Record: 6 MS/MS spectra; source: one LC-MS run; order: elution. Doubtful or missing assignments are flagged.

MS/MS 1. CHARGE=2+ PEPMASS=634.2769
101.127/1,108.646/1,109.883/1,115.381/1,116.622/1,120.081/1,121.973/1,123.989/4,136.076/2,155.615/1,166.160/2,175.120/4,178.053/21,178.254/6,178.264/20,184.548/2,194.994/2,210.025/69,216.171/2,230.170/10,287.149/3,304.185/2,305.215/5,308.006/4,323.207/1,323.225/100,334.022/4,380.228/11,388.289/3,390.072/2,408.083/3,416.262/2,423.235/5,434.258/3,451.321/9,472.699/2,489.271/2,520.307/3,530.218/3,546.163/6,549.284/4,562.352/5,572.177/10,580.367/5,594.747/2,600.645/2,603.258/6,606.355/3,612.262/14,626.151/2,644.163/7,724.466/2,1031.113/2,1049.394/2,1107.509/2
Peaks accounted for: none
Best hit: no confident match

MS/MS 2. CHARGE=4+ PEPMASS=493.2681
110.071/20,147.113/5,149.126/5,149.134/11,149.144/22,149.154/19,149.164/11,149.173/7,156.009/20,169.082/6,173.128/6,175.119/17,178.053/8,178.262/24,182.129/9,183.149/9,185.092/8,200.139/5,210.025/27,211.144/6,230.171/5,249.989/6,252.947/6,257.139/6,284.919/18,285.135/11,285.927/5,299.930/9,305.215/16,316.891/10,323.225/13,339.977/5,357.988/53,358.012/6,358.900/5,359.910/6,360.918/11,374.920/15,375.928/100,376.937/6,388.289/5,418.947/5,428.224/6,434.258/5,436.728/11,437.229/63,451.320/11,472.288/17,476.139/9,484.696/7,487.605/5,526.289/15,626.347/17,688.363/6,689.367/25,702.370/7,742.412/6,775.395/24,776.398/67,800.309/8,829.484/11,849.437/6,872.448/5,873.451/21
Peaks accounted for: none
Best hit: unassigned

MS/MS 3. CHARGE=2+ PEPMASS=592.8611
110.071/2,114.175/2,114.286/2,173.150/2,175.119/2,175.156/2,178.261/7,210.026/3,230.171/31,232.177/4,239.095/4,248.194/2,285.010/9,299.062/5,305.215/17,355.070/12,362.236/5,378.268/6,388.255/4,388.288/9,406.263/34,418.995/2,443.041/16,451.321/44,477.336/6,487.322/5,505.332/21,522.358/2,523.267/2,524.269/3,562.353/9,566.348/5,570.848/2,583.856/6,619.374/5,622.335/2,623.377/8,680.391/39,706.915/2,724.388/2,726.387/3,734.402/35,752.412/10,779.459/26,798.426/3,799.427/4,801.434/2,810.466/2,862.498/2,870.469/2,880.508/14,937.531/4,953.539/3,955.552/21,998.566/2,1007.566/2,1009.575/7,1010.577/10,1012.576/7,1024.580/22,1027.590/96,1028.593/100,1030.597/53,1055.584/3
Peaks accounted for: none
Best hit: unidentified

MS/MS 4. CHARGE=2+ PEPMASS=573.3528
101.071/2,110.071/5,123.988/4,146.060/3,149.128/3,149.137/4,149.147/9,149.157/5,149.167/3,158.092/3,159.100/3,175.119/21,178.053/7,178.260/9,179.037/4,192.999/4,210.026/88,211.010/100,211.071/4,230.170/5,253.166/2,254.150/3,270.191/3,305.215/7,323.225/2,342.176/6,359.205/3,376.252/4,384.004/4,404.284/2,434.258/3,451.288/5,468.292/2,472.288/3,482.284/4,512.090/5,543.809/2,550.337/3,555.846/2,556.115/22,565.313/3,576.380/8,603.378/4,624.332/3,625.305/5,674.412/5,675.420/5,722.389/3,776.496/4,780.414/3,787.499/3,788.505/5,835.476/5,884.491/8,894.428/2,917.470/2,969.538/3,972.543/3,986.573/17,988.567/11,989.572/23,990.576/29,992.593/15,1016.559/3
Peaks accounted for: 175.12 (y1), 359.21 (y3), 472.29 (y4), 376.25 (b1), 603.38 (b3), 674.41 (b4), 787.50 (b5), 158.09 (y1-NH3), 342.18 (y3-NH3), 101.07 (imm. Q), 305.22 (intact tag)
Best hit: (tmtpro)-AVQALPSR, possible, 55%

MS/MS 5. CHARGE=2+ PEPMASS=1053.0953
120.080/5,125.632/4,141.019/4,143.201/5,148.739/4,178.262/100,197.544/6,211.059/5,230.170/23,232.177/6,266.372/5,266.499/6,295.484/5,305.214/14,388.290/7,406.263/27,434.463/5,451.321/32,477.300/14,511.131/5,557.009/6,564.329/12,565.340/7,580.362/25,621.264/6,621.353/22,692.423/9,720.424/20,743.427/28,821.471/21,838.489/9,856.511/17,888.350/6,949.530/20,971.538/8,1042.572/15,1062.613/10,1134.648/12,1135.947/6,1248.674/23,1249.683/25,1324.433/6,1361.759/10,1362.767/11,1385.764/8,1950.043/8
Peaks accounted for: none
Best hit: unidentified
A peptide near this m/z would explain some peaks: (tmtpro)-TASGVTQLADIYEK(tmtpro) (2+), giving 451.32 (y1), 477.30 (b2), 564.33 (b3), 580.36 (y2), 621.35 (b4), 720.42 (b5), 743.43 (y3), 821.47 (b6), 856.51 (y4), 949.53 (b7), 971.54 (y5), 1042.57 (y6), 1062.61 (b8), 1248.67 (b10), 1361.76 (b11)

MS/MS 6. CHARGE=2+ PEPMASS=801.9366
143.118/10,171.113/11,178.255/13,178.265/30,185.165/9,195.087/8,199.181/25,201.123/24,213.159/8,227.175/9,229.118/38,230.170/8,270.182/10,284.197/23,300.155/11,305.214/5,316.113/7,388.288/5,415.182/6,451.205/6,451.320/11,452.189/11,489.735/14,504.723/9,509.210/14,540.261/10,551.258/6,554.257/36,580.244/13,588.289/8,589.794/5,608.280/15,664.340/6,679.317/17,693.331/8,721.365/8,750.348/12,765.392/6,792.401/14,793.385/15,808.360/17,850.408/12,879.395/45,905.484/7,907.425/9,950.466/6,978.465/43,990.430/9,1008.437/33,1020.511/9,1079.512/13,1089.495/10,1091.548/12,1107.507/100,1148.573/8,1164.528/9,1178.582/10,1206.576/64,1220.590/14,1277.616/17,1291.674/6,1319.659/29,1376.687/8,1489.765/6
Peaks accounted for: none
Best hit: not identified

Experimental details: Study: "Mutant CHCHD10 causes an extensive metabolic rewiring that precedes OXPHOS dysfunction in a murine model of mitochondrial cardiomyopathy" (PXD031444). organism=Mus musculus. Experimental condition: material: heart. Proteins were subjected to digestion with trypsin. The instrument in this experiment was Orbitrap Fusion Lumos; ions were fragmented by HCD.